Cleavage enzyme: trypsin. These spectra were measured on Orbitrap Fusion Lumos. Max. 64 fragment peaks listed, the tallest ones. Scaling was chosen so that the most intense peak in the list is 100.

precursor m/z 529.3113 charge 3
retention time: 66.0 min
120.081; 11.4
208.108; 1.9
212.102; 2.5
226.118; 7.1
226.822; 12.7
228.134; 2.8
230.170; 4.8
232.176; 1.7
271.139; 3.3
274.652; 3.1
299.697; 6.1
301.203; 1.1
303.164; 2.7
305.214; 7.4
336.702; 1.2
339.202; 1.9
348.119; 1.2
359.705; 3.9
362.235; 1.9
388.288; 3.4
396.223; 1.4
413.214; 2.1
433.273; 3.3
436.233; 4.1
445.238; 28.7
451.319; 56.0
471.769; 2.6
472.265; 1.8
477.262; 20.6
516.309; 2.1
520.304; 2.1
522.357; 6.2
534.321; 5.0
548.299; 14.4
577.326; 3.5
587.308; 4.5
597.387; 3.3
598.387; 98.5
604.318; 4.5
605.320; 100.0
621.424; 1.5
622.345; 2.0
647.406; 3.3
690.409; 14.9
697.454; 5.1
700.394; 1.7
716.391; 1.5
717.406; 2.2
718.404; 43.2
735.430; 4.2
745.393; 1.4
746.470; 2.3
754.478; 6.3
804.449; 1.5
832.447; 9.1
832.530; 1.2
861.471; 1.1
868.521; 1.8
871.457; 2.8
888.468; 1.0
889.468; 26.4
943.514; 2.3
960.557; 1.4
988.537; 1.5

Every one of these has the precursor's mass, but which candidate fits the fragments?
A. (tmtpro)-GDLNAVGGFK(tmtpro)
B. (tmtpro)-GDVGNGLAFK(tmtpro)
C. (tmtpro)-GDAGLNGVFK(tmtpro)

Option: C; peptide: (tmtpro)-GDAGLNGVFK(tmtpro). For the b and y ions, the match counts are 6 for A, 6 for B and 14 for C.

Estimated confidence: very high, 99%
Interpreted peaks: 451.319 [y1], 598.387 [y2], 299.697 [y2 2+], 697.454 [y3], 754.478 [y4], 868.521 [y5], 362.235 [b1], 477.262 [b2], 548.299 [b3], 605.320 [b4], 718.404 [b5], 832.447 [b6], 889.468 [b7], 988.537 [b8], 587.308 [b4-H2O], 700.394 [b5-H2O], 871.457 [b7-H2O], 520.304 [a3], 577.326 [a4], 690.409 [a5], 804.449 [a6], 861.471 [a7], 228.134 [internal LN], 271.139 [internal NGV], 120.081 [imm. F], 305.214 [intact tag]